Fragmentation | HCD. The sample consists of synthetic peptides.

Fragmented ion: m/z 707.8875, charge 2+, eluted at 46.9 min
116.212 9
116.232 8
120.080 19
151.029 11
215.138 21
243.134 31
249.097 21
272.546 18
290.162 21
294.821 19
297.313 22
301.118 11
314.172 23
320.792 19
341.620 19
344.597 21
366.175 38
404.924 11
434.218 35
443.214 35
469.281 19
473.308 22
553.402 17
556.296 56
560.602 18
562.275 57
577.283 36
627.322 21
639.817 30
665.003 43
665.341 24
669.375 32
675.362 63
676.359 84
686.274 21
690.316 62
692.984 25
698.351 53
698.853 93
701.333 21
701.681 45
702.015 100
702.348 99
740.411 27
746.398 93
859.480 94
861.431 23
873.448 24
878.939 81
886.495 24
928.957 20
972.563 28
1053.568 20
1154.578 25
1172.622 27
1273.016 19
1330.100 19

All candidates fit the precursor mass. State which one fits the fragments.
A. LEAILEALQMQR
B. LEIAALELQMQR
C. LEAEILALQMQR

C - LEAEILALQMQR. Looking at matched b and y ions, we get 9 for A, 6 for B and 12 for C.

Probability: 99%
Peak labels: 434.218 is y3, 562.275 is y4, 675.362 is y5, 746.398 is y6, 859.480 is y7, 972.563 is y8, 243.134 is b2, 314.172 is b3, 443.214 is b4, 556.296 is b5, 669.375 is b6, 740.411 is b7, 215.138 is a2